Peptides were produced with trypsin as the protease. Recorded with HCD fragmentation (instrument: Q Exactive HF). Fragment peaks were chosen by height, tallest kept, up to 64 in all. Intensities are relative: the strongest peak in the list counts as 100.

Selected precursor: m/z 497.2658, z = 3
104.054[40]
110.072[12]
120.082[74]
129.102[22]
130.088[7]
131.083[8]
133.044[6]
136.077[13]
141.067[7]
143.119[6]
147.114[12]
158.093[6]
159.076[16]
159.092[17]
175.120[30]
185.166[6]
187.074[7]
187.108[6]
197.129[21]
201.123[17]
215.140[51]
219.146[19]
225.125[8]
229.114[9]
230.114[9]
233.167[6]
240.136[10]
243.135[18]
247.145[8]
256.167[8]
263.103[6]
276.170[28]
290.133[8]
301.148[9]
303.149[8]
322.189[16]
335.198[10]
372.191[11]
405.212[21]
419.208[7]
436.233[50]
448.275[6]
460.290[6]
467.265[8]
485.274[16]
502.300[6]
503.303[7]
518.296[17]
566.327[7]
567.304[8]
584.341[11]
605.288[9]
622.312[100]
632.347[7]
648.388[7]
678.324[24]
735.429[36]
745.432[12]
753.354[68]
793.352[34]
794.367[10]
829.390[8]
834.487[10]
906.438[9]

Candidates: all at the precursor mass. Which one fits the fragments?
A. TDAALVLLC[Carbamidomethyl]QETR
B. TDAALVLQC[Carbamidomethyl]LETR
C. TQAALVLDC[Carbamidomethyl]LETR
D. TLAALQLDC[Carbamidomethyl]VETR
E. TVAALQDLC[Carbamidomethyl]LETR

Best fit: C

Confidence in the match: confident, 99%
Ion assignments: {"y1": 175.120, "y2": 276.170, "y3": 405.212, "y4": 518.296, "y5": 678.324, "y6": 793.352, "y7": 906.438, "b2": 230.114, "b3": 301.148, "b4": 372.191, "b5": 485.274, "b6": 584.341, "y1-17": 158.093, "b5-18": 467.265, "b6-18": 566.327, "internal AAL": 256.167, "imm C(cam)": 133.044}